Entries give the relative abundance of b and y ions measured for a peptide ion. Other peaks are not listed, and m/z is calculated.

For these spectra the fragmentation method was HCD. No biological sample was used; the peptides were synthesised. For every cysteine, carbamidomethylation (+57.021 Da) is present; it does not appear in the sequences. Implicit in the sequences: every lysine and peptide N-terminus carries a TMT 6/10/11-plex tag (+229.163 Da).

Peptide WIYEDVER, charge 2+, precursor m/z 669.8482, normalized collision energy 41
175.1190/100% y1; 304.1616/9% y2; 403.2299/75% y3; 416.2495/53% b1; 518.2569/21% y4
529.3336/44% b2; 647.2995/5% y5; 692.3969/17% b3; 810.3629/13% y6; 821.4395/12% b4
923.4469/15% y7; 936.4664/57% b5; 1035.5349/3% b6

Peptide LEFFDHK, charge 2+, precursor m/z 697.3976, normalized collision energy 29
343.2543/15% b1; 376.2757/19% y1; 472.2969/19% b2; 513.3347/100% y2; 526.2742/4% y6 2+
619.3653/12% b3; 628.3616/9% y3; 766.4337/7% b4; 775.4300/9% y4; 881.4606/95% b5
922.4984/13% y5; 1018.5195/12% b6; 1051.5410/13% y6

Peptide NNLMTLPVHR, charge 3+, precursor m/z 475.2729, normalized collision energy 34
175.1190/19% y1; 254.6532/21% y4 2+; 311.1952/1% y5 2+; 312.1779/12% y2; 344.2131/7% b1
411.2463/10% y3; 458.2561/74% b2; 508.2990/100% y4; 571.3401/53% b3; 621.3831/10% y5
702.3806/18% b4; 722.4308/27% y6; 803.4283/15% b5; 853.4713/5% y7; 916.5123/2% b6

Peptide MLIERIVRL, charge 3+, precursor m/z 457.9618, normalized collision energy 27
328.7319/100% y5 2+; 387.2714/25% y3; 436.7649/50% b5 2+; 474.2948/75% b2; 500.3555/50% y4
587.3788/25% b3